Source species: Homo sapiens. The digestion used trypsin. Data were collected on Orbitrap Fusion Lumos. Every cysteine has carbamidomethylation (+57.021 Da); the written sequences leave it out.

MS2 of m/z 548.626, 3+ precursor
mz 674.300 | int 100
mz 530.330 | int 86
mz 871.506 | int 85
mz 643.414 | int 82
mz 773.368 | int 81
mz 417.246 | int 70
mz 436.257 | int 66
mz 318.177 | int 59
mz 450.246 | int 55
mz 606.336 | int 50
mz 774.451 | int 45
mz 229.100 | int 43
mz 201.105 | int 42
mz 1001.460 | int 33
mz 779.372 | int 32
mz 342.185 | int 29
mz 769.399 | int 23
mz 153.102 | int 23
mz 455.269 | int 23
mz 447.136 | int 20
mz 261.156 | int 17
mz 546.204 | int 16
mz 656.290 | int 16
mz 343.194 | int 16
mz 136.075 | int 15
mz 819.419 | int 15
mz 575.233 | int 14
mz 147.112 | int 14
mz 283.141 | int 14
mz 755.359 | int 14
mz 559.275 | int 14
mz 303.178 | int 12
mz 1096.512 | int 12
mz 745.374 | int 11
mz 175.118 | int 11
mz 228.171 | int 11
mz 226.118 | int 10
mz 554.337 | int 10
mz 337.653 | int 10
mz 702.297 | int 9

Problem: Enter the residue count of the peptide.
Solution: Residues: 15.

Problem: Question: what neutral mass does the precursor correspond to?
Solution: First m/z − 1.00728, then × 3: 1642.856 Da.

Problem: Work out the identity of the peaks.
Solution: {"y1": 147.112, "y2": 261.156, "y3": 318.177, "y4": 417.246, "y5": 530.330, "y6": 643.414, "y7": 774.451, "y8": 871.506, "y8++": 436.257, "b2": 228.171, "b3": 343.194, "b5": 559.275, "b6": 674.300, "b6++": 337.653, "b7": 773.368, "b9": 1001.460, "b6-H2O": 656.290, "b7-H2O": 755.359, "a7": 745.374, "internal PM-CO": 201.105, "internal PM": 229.100, "internal PMI": 342.185, "internal DTDD": 447.136, "internal PMIL": 455.269, "internal PMILV": 554.337}

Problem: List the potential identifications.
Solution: VKDTDDVPMILVGNK [0.99]
Another precursor seems to contribute: KFYGPEGPYGVFAGR (3+, m/z 548.94): y1 175.118, y3 303.178, y4 450.246, y6 606.336, y7 769.399, b7 779.372, b10 1096.512